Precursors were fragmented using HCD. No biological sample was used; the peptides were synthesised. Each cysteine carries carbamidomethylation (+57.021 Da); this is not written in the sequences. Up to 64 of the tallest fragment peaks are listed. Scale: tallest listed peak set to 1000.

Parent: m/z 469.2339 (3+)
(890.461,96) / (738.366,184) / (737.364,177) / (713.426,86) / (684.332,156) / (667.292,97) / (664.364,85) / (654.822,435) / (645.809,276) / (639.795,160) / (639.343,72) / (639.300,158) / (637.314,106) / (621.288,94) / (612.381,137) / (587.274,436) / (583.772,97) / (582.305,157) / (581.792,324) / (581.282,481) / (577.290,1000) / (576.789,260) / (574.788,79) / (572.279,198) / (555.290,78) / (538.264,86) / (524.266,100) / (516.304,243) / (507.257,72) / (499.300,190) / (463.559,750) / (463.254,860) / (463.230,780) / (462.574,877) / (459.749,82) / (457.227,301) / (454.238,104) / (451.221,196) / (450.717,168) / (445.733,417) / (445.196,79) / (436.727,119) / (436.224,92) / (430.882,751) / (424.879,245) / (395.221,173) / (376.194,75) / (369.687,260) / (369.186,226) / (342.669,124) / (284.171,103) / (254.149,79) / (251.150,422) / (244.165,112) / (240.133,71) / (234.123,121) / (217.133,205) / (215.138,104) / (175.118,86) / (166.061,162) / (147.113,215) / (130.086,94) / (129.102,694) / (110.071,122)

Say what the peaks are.
147.113 -> y(1) | 284.171 -> y(2) | 499.300 -> y(4) | 612.381 -> y(5) | 713.426 -> y(6) | 524.266 -> y(9)^2 | 581.282 -> y(10)^2 | 654.822 -> y(11)^2 | 129.102 -> y(1)-H2O | 130.086 -> y(1)-NH3 | 572.279 -> y(10)-H2O^2 | 645.809 -> y(11)-H2O^2 | 621.288 -> b(11)-H2O^2 | 217.133 -> a(2) | 463.230 -> precursor-H2O^3 | 463.559 -> precursor-NH3^3 | 110.071 -> Imm-H

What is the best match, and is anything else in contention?
1. PFNCSSTLSKHK (99%)

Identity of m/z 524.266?
Peak m/z 524.266 -> y(9)^2: the last 9 residues (CSSTLSKHK), charge 2+.